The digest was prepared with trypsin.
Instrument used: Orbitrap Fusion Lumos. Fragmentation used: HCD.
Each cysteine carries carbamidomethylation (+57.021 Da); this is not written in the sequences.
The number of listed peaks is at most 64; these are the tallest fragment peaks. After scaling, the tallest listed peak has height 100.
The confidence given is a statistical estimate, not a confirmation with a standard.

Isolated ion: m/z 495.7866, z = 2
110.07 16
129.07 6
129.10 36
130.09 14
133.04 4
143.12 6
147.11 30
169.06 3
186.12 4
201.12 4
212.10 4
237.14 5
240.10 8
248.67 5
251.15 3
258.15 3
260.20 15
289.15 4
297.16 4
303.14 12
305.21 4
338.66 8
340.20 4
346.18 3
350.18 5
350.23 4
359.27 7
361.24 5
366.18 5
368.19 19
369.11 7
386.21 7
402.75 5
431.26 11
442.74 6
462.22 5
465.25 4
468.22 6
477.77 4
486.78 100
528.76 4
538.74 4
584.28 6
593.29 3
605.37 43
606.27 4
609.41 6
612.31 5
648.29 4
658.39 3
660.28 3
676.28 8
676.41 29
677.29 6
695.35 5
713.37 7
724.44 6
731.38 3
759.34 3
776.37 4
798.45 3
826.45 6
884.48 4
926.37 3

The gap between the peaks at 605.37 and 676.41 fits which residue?
The interval measures 71.04 and matches alanine (A), residue mass 71.04.

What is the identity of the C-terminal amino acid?
K = lysine.

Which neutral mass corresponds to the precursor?
Subtract 1.00728 from the m/z and multiply the result by 2: 989.559 Da.

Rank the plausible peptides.
EGKAPFTLK - very strong

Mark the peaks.
| m/z | ion |
|---|---|
| 129.10 | y1-H2O |
| 130.09 | y1-NH3 |
| 147.11 | y1 |
| 169.06 | b2-H2O |
| 186.12 | int(GK) |
| 260.20 | y2 |
| 297.16 | b3-H2O |
| 346.18 | int(PFT) |
| 361.24 | y3 |
| 368.19 | b4-H2O |
| 386.21 | b4 |
| 402.75 | y7 2+ |
| 431.26 | y8 2+ |
| 465.25 | b5-H2O |
| 486.78 | parent-H2O 2+ |
| 605.37 | y5 |
| 612.31 | b6-H2O |
| 658.39 | y6-H2O |
| 676.41 | y6 |
| 713.37 | b7-H2O |
| 731.38 | b7 |
| 826.45 | b8-H2O |